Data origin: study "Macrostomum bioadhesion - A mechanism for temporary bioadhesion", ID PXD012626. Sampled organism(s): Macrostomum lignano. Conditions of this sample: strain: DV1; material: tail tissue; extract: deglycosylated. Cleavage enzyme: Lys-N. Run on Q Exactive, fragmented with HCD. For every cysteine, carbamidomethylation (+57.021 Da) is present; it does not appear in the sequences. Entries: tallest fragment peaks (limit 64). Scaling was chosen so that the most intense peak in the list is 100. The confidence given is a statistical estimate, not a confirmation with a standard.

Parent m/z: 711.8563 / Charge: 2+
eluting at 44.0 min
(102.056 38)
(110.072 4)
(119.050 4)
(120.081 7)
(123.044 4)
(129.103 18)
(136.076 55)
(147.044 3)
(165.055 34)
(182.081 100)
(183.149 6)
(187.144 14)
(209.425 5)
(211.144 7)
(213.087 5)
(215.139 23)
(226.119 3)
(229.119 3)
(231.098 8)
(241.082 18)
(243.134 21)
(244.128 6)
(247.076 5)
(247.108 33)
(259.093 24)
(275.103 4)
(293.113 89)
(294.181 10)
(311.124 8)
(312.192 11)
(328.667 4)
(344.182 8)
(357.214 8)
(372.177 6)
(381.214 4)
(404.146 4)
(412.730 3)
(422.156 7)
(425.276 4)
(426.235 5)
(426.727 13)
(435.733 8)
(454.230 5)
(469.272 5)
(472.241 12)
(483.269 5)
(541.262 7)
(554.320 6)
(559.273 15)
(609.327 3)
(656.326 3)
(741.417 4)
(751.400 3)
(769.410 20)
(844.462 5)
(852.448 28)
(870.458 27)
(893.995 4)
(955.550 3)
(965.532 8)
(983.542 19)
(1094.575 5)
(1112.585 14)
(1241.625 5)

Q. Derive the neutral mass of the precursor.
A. From (m/z − 1.00728) × 2 we get 1421.698 Da.

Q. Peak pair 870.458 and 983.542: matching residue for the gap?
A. Observed difference: 113.084. Matching residue: leucine or isoleucine (L/I). Residue mass: 113.084.

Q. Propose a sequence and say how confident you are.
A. KDLDSPLTLEEY
Posterior probability: 99%

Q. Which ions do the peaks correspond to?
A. 182.081 y(1) | 311.124 y(2) | 244.128 b(2) | 357.214 b(3) | 472.241 b(4) | 559.273 b(5) | 656.326 b(6) | 328.667 b(6)^2 | 769.410 b(7) | 870.458 b(8) | 435.733 b(8)^2 | 983.542 b(9) | 1112.585 b(10) | 1241.625 b(11) | 293.113 y(2)-H2O | 422.156 y(3)-H2O | 226.119 b(2)-H2O | 454.230 b(4)-H2O | 541.262 b(5)-H2O | 751.400 b(7)-H2O | 852.448 b(8)-H2O | 426.727 b(8)-H2O^2 | 965.532 b(9)-H2O | 483.269 b(9)-H2O^2 | 1094.575 b(10)-H2O | 741.417 a(7) | 955.550 a(9) | 183.149 internal PL-CO | 187.144 internal LT-CO | 211.144 internal PL | 215.139 internal LT | 229.119 internal DL | 231.098 internal EE-CO | 241.082 internal EE-H2O | 243.134 internal LE | 259.093 internal EE | 294.181 internal PLT-H2O | 312.192 internal PLT | 344.182 internal TLE | 372.177 internal LEE | 425.276 internal PLTL | 554.320 internal PLTLE | 102.056 E immonium | 136.076 Y immonium

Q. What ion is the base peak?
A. It is y(1) at m/z 182.081: the last residue (Y), charge 1+.

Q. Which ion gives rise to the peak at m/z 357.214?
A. mz=357.214; ion=b(3); description=the first 3 residues (KDL), charge 1+

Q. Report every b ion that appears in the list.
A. b2, b3, b4, b5, b6, b7, b8, b9, b10 and b11.

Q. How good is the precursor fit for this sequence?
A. +3.8 ppm, based on a calculated m/z of 711.8536.